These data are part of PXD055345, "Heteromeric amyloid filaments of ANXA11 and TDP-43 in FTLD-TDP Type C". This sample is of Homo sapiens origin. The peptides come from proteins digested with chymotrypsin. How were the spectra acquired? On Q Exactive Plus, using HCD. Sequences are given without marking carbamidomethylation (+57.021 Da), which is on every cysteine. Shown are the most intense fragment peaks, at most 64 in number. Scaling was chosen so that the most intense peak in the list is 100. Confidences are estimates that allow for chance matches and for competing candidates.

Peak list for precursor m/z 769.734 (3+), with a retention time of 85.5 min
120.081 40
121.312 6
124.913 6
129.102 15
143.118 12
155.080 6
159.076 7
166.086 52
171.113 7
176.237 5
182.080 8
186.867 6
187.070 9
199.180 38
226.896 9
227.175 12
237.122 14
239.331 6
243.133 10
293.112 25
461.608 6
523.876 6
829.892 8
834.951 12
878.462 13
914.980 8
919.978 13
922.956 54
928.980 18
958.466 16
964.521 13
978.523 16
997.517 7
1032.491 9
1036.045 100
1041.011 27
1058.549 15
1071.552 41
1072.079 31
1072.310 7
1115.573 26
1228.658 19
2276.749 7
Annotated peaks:
  166.086 y1 +F
  237.122 y2 +A
  1041.011 y19 2+
  227.175 b2 +II
  834.951 b15 2+
  878.462 b16 2+ +S
  928.980 b17 2+ +T
  978.523 b18 2+ +V
  1036.045 b19 2+ +D
  1071.552 b20 2+ +A
  1032.491 y19-NH3 2+
  919.978 b17-H2O 2+
  199.180 a2
  159.076 internal DA-CO
  187.070 internal DA
  243.133 internal LE
  120.081 immonium F
Best match: IISVTAERGRQQSLESTVDAF (90%)
PTMs: none | Theoretical neutral mass: 2306.1866 Da | Share of listed intensity explained: 56% | Cleavages seen: 7 of 20 | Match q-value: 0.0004 | From protein: Tenascin-R (TNR, Q92752) | Location: 751-771 | Observed mass: 2306.180 Da | Order not shown by the fragments: S3-E15